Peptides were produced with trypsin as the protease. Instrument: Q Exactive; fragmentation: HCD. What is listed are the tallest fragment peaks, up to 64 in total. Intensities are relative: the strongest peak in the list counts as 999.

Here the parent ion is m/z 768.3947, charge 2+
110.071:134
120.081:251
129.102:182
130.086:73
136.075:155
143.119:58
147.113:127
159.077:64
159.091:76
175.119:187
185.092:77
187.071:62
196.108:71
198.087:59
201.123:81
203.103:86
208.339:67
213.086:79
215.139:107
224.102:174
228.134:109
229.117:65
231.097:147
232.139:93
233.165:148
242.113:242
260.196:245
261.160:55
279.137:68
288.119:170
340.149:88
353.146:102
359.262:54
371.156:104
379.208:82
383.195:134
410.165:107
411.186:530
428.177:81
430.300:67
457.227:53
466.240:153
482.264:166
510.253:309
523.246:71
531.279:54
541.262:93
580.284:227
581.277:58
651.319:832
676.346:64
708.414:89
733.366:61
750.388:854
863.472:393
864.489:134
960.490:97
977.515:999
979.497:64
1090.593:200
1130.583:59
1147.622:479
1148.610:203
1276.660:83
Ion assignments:
| m/z | ion |
|---|---|
| 120.081 | Imm-F |
| 159.077 | b(2)+ |
| 175.119 | y(1)+ |
| 185.092 | int. TT-H2O |
| 187.071 | int. EG |
| 203.103 | int. TT |
| 213.086 | int. TE-H2O |
| 228.134 | int. IN |
| 231.097 | int. TE |
| 232.139 | y(2)+ |
| 242.113 | b(3)-H2O+ |
| 288.119 | int. TEG |
| 371.156 | b(4)-H2O+ |
| 379.208 | y(3)+ |
| 428.177 | b(5)-H2O+ |
| 466.240 | y(4)+ |
| 541.262 | b(6)-H2O+ |
| 580.284 | y(5)+ |
| 651.319 | y(6)+ |
| 733.366 | y(7)-NH3+ |
| 750.388 | y(7)+ |
| 863.472 | y(8)+ |
| 960.490 | y(9)-NH3+ |
| 977.515 | y(9)+ |
| 1090.593 | y(10)+ |
| 1130.583 | y(11)-NH3+ |
| 1147.622 | y(11)+ |
| 1276.660 | y(12)+ |
Putative peptide: GTTEGINLVANSFGR, 99%
Modifications: none
Chemical formula: C65H106N20O23
Neutral mass: 1534.775 Da